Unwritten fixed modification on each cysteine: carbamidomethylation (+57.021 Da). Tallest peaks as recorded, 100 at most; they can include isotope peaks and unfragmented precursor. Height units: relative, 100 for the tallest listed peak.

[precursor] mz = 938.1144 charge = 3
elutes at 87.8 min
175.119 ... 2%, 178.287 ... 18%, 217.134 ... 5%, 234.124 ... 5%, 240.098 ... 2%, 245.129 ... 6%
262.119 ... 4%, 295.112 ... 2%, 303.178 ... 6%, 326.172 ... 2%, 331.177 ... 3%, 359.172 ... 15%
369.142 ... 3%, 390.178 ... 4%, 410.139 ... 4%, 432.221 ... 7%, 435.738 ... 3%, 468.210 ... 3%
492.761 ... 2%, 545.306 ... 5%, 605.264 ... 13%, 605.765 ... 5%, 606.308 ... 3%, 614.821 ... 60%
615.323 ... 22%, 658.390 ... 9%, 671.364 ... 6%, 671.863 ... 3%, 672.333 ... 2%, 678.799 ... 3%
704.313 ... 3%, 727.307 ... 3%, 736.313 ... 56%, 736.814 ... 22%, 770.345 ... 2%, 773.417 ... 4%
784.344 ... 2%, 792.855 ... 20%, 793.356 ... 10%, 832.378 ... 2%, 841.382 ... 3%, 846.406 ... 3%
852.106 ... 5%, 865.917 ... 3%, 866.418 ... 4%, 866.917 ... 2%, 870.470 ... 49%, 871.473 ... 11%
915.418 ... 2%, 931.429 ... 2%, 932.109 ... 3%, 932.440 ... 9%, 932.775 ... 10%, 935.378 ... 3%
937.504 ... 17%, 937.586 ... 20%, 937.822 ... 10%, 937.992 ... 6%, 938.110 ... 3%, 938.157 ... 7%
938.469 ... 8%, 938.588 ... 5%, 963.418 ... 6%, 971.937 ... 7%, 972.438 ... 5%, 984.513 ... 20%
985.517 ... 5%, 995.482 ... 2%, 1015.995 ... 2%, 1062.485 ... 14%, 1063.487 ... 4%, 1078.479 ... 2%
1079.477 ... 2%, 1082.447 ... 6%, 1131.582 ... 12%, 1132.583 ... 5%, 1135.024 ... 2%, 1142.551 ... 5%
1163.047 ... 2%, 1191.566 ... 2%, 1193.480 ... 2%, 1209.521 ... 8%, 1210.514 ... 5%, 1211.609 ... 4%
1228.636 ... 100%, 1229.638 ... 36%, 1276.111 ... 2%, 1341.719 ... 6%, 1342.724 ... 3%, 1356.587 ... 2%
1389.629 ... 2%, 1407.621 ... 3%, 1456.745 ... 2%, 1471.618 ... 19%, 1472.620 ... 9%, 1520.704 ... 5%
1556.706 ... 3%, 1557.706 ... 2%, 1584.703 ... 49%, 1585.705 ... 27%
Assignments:
m/z 175.119: y1 +R
m/z 303.178: y2 +Q
m/z 432.221: y3 +E
m/z 545.306: y4 +L
m/z 658.390: y5 +L
m/z 773.417: y6 +D
m/z 870.470: y7 +P
m/z 435.738: y7++
m/z 984.513: y8 +N
m/z 492.761: y8++
m/z 1131.582: y9 +F
m/z 1228.636: y10 +P
m/z 614.821: y10++
m/z 1341.719: y11 +L
m/z 671.364: y11++
m/z 1456.745: y12 +D
m/z 1276.111: y21++
m/z 262.119: b2 +NF
m/z 390.178: b3 +Q
m/z 832.378: b7
m/z 963.418: b8 +M
m/z 1062.485: b9 +V
m/z 1209.521: b10 +M(ox)
m/z 605.264: b10++
m/z 1356.587: b11 +F
m/z 678.799: b11++
m/z 1471.618: b12 +D
m/z 736.313: b12++
m/z 1584.703: b13 +L
m/z 792.855: b13++
m/z 841.382: b14++ +P
m/z 971.937: b16++ +FN
m/z 1211.609: y10-NH3
m/z 606.308: y10-NH3++
m/z 1407.621: b12-CH4SO
m/z 727.307: b12-H2O++
m/z 1520.704: b13-CH4SO
m/z 784.344: b13-NH3++
m/z 234.124: a2
m/z 1556.706: a13
m/z 932.109: prec-H2O+++
m/z 932.440: prec-NH3+++
m/z 938.110: prec+++
m/z 217.134: PF-CO internal
m/z 245.129: PF internal
m/z 295.112: M(ox)F internal
m/z 326.172: DLP internal
m/z 359.172: PFN internal
m/z 410.139: M(ox)FD internal
m/z 605.765: b10++ isotope
m/z 615.323: y10++ isotope
m/z 671.863: y11++ isotope
m/z 736.814: b12++ isotope
m/z 793.356: b13++ isotope
m/z 871.473: y7 isotope
m/z 932.775: prec-NH3+++ isotope
m/z 972.438: b16++ isotope
m/z 985.517: y8 isotope
m/z 1063.487: b9 isotope
m/z 1132.583: y9 isotope
m/z 1210.514: b10 isotope
m/z 1229.638: y10 isotope
m/z 1342.724: y11 isotope
m/z 1472.620: b12 isotope
m/z 1557.706: a13 isotope
m/z 1585.705: b13 isotope
Candidate sequences:
* NFQFASHMVM(ox)FDLPFNPDLLEQR | 0.99
PTMs: oxidation on M10
Formula: C128H186N32O36S2
Matched intensity: 82%
Protein match: RNA polymerase-associated protein RapA (rapA, P60241)
Location: 571-593
Taxon: Escherichia coli
Observed mass: 2811.321 Da
Order not shown by the fragments: N1-F2, F4-H7

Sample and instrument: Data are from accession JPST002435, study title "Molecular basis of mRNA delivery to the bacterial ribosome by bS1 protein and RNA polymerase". Origin (species): Escherichia coli. Digest: trypsin. Instrument and fragmentation method: Orbitrap Fusion Lumos, HCD.